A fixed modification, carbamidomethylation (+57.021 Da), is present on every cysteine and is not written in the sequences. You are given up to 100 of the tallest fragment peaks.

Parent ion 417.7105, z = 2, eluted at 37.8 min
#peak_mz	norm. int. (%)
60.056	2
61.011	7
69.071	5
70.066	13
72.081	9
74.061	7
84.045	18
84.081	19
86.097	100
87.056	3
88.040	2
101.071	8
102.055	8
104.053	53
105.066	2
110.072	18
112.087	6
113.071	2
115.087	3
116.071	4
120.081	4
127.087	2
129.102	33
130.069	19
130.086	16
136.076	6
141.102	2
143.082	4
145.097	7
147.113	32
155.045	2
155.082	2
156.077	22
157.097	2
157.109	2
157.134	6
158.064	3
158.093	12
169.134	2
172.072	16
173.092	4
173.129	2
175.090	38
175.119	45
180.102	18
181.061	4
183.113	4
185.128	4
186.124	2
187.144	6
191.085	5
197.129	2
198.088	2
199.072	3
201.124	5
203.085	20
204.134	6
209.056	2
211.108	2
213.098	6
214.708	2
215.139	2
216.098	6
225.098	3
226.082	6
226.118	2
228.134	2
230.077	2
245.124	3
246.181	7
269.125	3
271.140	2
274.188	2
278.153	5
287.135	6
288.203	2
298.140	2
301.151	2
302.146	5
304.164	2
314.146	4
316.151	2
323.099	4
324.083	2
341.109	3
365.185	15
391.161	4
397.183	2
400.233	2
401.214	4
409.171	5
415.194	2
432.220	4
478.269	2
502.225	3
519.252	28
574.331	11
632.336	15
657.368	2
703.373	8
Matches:
1) MAISQER [very strong]
PTMs: none; Chemical formula: C33H59N11O12S; Precursor error: -0.1 ppm; Cleavages seen: 6 of 6; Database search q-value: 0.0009; Order taken from the database: none
Explained peaks:
* 175.119 = y1
* 304.164 = y2
* 432.220 = y3
* 519.252 = y4
* 632.336 = y5
* 703.373 = y6
* 203.085 = b2
* 157.109 = y1-H2O
* 158.093 = y1-NH3
* 287.135 = y2-NH3
* 415.194 = y3-NH3
* 502.225 = y4-NH3
* 175.090 = a2
* 84.045 = E-H2O immonium
* 86.097 = L/I immonium
* 101.071 = Q immonium
* 102.055 = E immonium
* 104.053 = M immonium
* 112.087 = R-NH3 immonium

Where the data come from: Organism of origin: Staphylococcus aureus. The study asks how a phage-resistant clinical Staphylococcus aureus strain of sequence type 239 responds to infection with a Herelleviridae phage. Exponential cultures were either infected with phage vB_SauM-515A1 at MOI 10 or left uninfected for 30 min, in three biological replicates, and analysed by proteomics alongside transcriptomics. Experimental condition: strain: SA191REV (sequence type 239); material: cells; medium: LB. Proteolytic enzyme: trypsin. Note that the instrument was Q Exactive HF.